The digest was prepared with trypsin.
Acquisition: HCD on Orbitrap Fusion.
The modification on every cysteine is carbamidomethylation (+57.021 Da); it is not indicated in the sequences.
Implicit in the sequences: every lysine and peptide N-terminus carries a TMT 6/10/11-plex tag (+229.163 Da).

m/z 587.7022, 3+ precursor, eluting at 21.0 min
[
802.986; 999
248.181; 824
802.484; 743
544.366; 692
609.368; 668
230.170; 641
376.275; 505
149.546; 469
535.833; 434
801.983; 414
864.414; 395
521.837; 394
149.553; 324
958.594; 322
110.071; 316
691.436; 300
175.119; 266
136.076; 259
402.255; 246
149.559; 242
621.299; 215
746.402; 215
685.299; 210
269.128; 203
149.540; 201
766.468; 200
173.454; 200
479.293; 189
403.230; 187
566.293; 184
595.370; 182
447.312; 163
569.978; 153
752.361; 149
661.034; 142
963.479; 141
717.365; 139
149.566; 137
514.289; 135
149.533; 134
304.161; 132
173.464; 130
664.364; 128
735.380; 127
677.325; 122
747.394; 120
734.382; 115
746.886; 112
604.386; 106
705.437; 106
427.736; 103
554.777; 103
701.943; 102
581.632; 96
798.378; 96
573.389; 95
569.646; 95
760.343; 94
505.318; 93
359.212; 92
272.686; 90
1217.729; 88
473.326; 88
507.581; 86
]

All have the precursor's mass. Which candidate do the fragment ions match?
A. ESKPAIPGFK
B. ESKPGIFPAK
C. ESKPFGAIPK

B, that is, ESKPGIFPAK. Count the b and y ions that match: 5 for A, 13 for B and 6 for C.

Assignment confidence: confident, 99%
Ion assignments: 376.28 (y_1); 447.31 (y_2); 544.37 (y_3); 272.69 (y_3(2+)); 691.44 (y_4); 958.59 (y_7); 701.94 (y_9(2+)); 359.21 (b_1); 402.26 (b_3(2+)); 479.29 (b_5(2+)); 535.83 (b_6(2+)); 1217.73 (b_7); 609.37 (b_7(2+)); 230.17 (tag ion)